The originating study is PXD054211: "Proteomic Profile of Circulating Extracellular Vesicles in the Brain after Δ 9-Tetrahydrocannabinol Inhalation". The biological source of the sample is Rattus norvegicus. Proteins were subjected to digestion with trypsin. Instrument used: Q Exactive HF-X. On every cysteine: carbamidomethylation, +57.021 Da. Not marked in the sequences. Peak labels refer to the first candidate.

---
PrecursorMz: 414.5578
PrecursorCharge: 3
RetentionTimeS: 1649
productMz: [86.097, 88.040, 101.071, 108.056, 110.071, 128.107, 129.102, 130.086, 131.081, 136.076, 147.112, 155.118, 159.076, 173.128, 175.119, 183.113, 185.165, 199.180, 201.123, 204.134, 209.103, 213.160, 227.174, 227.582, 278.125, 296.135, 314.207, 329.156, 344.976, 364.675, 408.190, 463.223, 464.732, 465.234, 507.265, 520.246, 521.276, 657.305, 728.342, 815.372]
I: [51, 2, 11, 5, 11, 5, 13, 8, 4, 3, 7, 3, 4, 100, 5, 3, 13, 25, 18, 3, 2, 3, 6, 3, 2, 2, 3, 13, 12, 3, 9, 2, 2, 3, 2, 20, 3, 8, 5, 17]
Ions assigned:
mz,ion
175.119,y1 +R
463.223,y4 +NSS
520.246,y5 +G
657.305,y6 +H
329.156,y6(2+)
728.342,y7 +A
364.675,y7(2+)
815.372,y8 +S
408.190,y8(2+)
464.732,y9(2+) +I
521.276,y10(2+) +L
201.123,b2 +TV
314.207,b3 +L
183.113,b2-H2O
173.128,a2
131.081,internal SA-CO
159.076,internal SA
185.165,internal VL-CO
199.180,internal LI-CO
209.103,internal AH
213.160,internal VL
227.174,internal LI
278.125,internal SAH-H2O
296.135,internal SAH
86.097,immonium L/I
110.071,immonium H
Best candidate: TVLISAHGNSSR - very high
Modified residues: none; Formula: C51H88N18O18; Calculated mass: 1240.6524 Da; Error: -0.7 ppm; Bond coverage: 8 of 11